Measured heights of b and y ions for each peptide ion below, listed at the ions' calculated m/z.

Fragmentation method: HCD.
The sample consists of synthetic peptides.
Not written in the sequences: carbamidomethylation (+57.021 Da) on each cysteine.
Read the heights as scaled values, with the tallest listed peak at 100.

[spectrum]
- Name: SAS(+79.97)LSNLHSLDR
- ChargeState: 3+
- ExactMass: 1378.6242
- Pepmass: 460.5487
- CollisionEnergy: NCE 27
       mz      RA % Annotation
=============================
  159.076        52        b2
  175.119        17        y1
  290.146         5        y2
  314.164        16      y5²⁺
  326.075         6        b3
  370.706        10      y6²⁺
  403.230         9        y3
  427.728        14      y7²⁺
  471.244       100      y8²⁺
  490.262        60        y4
  527.786        31      y9²⁺
  611.285        38     y10²⁺
  627.321        51        y5
  740.405        11        y6
  854.448        10        y7
  941.480         8        y8

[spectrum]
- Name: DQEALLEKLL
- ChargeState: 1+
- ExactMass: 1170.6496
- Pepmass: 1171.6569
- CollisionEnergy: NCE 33
       mz      RA % Annotation
=============================
  244.093        36        b2
  245.186         4        y2
  373.135        45        b3
  373.281        25        y3
  444.173       100        b4
  502.324        10        y4
  557.257        57        b5
  615.408         6        y5
  670.341        17        b6
  728.492         2        y6
  799.383         8        b7
  927.478         2        b8
 1040.562         6        b9

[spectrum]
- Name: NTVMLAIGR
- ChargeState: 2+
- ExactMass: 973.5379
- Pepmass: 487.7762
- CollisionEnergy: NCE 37
       mz      RA % Annotation
=============================
  175.119        74        y1
  216.098        27        b2
  232.140        10        y2
  315.166        10        b3
  345.224        11        y3
  416.262        41        y4
  430.755         4      y8²⁺
  446.207         3        b4
  529.346        51        y5
  660.386       100        y6
  759.455        53        y7
  860.502         5        y8

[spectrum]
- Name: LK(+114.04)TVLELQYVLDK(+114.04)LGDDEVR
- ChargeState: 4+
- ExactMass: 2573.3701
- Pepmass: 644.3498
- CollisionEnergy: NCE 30
       mz      RA % Annotation
=============================
  175.119         8        y1
  274.187        14        y2
  317.146         1      y5²⁺
  335.218         2      b5²⁺
  345.656         1      y6²⁺
  356.229         9        b2
  399.740        11      b6²⁺
  402.198         2      y7²⁺
  403.230         9        y3
  456.282        11      b7²⁺
  457.277         4        b3
  512.595         1     y12³⁺
  518.257        17        y4
  520.311         5      b8²⁺
  523.267        19      y8²⁺
  555.281         1     y13³⁺
  556.345        19        b4
  580.781        22      y9²⁺
  601.843         8      b9²⁺
  633.284        15        y5
  637.323        58     y10²⁺
  669.429        26        b5
  686.857        36     y11²⁺
  690.305       100        y6
  740.390         2     y18³⁺
  768.389        54     y12²⁺
  798.472        93        b6
  803.389        42        y7
  832.418        11     y13²⁺
  886.501         2     b13²⁺
  888.960         5     y14²⁺
  911.556        21        b7
  953.481         2     y15²⁺
 1039.615        17        b8
 1045.527        12        y8
 1160.554        18        y9
 1202.678         3        b9
 1273.638        13       y10
 1301.746         1       b10
 1372.707         2       y11

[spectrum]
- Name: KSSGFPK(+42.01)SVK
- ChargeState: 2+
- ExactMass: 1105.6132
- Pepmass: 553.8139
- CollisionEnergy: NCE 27
       mz      RA % Annotation
=============================
  147.113        17        y1
  216.134        11        b2
  246.181         4        y2
  303.166         1        b3
  333.213         5        y3
  387.711         3      b7²⁺
  431.227         3      b8²⁺
  446.250         4      y8²⁺
  480.761         3      b9²⁺
  503.319         1        y4
  507.256        12        b5
  600.372        38        y5
  747.440         5        y6
  774.414         5        b7
  804.461        14        y7
  861.446         6        b8
  891.493        49        y8
  960.515        24        b9
  978.525       100        y9

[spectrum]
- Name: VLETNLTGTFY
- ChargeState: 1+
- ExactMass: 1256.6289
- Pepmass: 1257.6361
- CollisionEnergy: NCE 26
       mz      RA % Annotation
=============================
  213.160         6        b2
  329.150         6        y2
  342.202         8        b3
  443.250         7        b4
  487.219         4        y4
  557.293        35        b5
  588.266        27        y5
  670.377       100        b6
  701.350        26        y6
  771.425        54        b7
  815.393        12        y7
  828.446        26        b8
  916.441        14        y8
  929.494        61        b9
 1045.484         6        y9
 1076.562        26       b10

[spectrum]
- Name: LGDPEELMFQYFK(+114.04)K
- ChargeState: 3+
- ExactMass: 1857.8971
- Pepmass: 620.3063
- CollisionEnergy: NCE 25
       mz      RA % Annotation
=============================
  147.113         9        y1
  171.113        22        b2
  286.140        32        b3
  350.195         9      y4²⁺
  389.251        11        y2
  487.758        21      y6²⁺
  536.319        41        y3
  553.279         9      y7²⁺
  641.278        28        b6
  699.382        71        y4
  754.362        58        b7
  787.390       100     y11²⁺
  827.441        27        y5
  844.903        32     y12²⁺
  873.414        74     y13²⁺
  885.402        64        b8
  974.509        39        y6
 1032.471        19        b9
 1105.550        20        y7
 1160.529        15       b10

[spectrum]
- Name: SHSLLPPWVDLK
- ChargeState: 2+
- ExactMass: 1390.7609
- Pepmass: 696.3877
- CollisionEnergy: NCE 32
       mz      RA % Annotation
=============================
  147.113         4        y1
  225.098        56        b2
  260.197         9        y2
  312.130        20        b3
  318.179         2      b6²⁺
  375.224         5        y3
  379.216         2      y6²⁺
  425.214        18        b4
  474.292         3        y4
  538.298        17        b5
  635.351         2        b6
  652.872         2     y11²⁺
  660.372         3        y5
  757.424         9        y6
  854.477       100        y7
  967.561        12        y8
 1080.645         7        y9
 1132.579         2       b10
 1167.677        21       y10

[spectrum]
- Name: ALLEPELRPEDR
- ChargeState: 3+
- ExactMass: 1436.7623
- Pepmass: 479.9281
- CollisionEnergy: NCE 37
       mz      RA % Annotation
=============================
  175.119        40        y1
  185.128        27        b2
  290.146        25        y2
  298.213         3        b3
  336.675         2      y5²⁺
  393.217        40      y6²⁺
  457.738         4      y7²⁺
  506.265       100      y8²⁺
  516.241        21        y4
  570.786        17      y9²⁺
  627.328        44     y10²⁺
  683.870         2     y11²⁺

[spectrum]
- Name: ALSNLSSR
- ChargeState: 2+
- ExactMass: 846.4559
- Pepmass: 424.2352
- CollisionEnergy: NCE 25
       mz      RA % Annotation
=============================
  175.119         2        y1
  185.128        24        b2
  262.151         4        y2
  272.160         3        b3
  332.175         3      y6²⁺
  349.183        19        y3
  386.203         2        b4
  388.717         3      y7²⁺
  462.267        11        y4
  499.287         2        b5
  576.310        15        y5
  663.342       100        y6
  776.426         1        y7

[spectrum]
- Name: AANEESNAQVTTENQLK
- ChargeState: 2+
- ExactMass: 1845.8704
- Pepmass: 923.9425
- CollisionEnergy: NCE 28
       mz      RA % Annotation
=============================
  143.081         4        b2
  147.113         8        y1
  257.124        15        b3
  260.197        10        y2
  386.167        21        b4
  388.255         6        y3
  502.298        27        y4
  515.210        15        b5
  602.242         7        b6
  631.341        17        y5
  716.285         5        b7
  732.389        34        y6
  787.322        19        b8
  795.884         2     y14²⁺
  833.436       100        y7
  852.905         2     y15²⁺
  932.505        60        y8
 1014.449        11       b10
 1060.563        51        y9
 1131.600        40       y10
 1245.643        28       y11
 1332.675        51       y12
 1461.718        19       y13
 1590.761         4       y14

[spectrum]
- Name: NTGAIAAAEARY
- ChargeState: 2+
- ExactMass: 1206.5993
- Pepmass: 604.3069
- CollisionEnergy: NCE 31
       mz      RA % Annotation
=============================
  182.081         6        y1
  216.098        82        b2
  273.119        40        b3
  338.182         4        y2
  344.156        67        b4
  409.219        27        y3
  457.241         7        b5
  513.770         3     b11²⁺
  528.278         3        b6
  538.262        12        y4
  599.315         1        b7
  609.299        28        y5
  680.336        52        y6
  751.373       100        y7
  864.457        46        y8
  935.495        13        y9
  992.516        44       y10
 1026.533         2       b11
 1093.564         1       y11